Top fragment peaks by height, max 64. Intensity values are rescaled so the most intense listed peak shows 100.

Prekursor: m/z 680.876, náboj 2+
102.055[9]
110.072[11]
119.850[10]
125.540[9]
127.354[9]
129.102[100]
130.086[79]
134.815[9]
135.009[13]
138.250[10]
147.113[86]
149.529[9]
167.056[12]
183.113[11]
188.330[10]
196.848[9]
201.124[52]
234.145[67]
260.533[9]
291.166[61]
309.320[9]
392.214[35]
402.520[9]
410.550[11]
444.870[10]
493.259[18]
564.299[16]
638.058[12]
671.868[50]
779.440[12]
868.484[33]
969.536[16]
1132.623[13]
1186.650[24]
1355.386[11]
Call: EVAERLVATTGSK
Conf.: 0.99
Modifications: none; Theoretical neutral mass: 1359.7358 Da; Bond coverage: 7 of 12; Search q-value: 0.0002; Order not shown by the fragments: E1-V2, A3-V7
Annotation:
102.055[9] "a1"
110.072[11] "n/a"
119.850[10] "n/a"
125.540[9] "n/a"
127.354[9] "n/a"
129.102[100] "y1-H2O"
130.086[79] "y1-NH3"
134.815[9] "n/a"
135.009[13] "n/a"
138.250[10] "n/a"
147.113[86] "y1"
149.529[9] "n/a"
167.056[12] "n/a"
183.113[11] "n/a"
188.330[10] "n/a"
196.848[9] "n/a"
201.124[52] "a2"
234.145[67] "y2"
260.533[9] "n/a"
291.166[61] "y3"
309.320[9] "n/a"
392.214[35] "y4"
402.520[9] "n/a"
410.550[11] "n/a"
444.870[10] "n/a"
493.259[18] "y5"
564.299[16] "y6"
638.058[12] "n/a"
671.868[50] "p-H2O 2+"
779.440[12] "b7-H2O"
868.484[33] "b8"
969.536[16] "b9"
1132.623[13] "y11"
1186.650[24] "n/a"
1355.386[11] "n/a"

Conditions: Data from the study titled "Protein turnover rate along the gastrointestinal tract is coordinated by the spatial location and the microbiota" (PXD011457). Sample origin: Mus musculus. Sample details: fraction: SAX fraction pH 11. Peptides were generated by digestion with trypsin. The experiment used HCD for fragmentation.